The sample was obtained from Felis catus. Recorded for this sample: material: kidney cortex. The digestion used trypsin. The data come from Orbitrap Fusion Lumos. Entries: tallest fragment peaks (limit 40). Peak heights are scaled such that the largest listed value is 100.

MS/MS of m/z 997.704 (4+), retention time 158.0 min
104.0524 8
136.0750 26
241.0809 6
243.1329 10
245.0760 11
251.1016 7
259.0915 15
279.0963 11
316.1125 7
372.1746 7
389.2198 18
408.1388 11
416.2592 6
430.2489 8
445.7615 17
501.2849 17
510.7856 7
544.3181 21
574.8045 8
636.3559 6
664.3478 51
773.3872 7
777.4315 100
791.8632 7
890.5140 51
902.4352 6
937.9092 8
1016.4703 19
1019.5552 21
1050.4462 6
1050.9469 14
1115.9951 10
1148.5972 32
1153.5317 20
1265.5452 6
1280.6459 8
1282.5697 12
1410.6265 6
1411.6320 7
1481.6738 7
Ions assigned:
416.2592 y3 +QIR
544.3181 y4 +Q
773.3872 y6 +ND
902.4352 y7 +E
1016.4703 y8 +N
1153.5317 y9 +H
1282.5697 y10 +E
1410.6265 y11 +Q
1481.6738 y12 +A
791.8632 y13++ +T
937.9092 y15++ +YE
1115.9951 y18++ +IQD
430.2489 b2 +[+229.1629]-AE
501.2849 b3 +A
664.3478 b4 +Y
777.4315 b5 +L
890.5140 b6 +I
1019.5552 b7 +E
1148.5972 b8 +E
1265.5452 y10-NH3
1050.4462 y17-H2O++
1050.9469 y17-NH3++
636.3559 a4
241.0809 internal-EE-H2O
243.1329 internal-IE
245.0760 internal-DE
251.1016 internal-YD-CO
259.0915 internal-EE
279.0963 internal-YD
316.1125 internal-DEA
372.1746 internal-IEE
408.1388 internal-YDE
104.0524 immonium M
136.0750 immonium Y
1411.6320 y11 isotope
Call: [+229.1629]-AEAYLIEEMYDEAIQDYETAQEHNENDQQIR, very high, 99%
Modified residues: a TMT 6/10/11-plex tag on the N-terminus; Molecular formula: C167[13C]4H256N43[15N]O64S; Theoretical neutral mass: 3986.7955 Da; Bond coverage: 19 of 30; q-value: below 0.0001; Source protein: DnaJ homolog subfamily C member 3 (DNAJC3, A0ABI7Y6E4); Location: 347-377; Organism: Felis catus; Precursor neutral mass: 3986.787 Da